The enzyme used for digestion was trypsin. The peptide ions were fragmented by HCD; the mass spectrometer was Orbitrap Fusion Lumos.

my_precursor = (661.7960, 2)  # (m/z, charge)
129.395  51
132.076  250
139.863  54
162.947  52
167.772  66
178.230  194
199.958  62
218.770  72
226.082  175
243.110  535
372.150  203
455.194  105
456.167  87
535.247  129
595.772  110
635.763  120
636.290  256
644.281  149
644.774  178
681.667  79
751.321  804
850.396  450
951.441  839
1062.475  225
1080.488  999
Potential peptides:
1) NQETVDTESSGR - 99%
Mods: none
Theoretical neutral mass: 1321.5746 Da
Error: +2.2 ppm
Share of listed intensity explained: 79%
Bond coverage: 6 of 11
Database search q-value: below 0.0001
Order not fixed by the main ion series: N1-Q2, E8-R12
Annotation:
- b2-NH3, 226.082
- b2, 243.110
- b3, 372.150
- b4-H2O, 455.194
- b4-NH3, 456.167
- y5, 535.247
- y11-H2O(2+), 595.772
- y6, 636.290
- y7, 751.321
- y8, 850.396
- y9, 951.441
- y10-H2O, 1062.475
- y10, 1080.488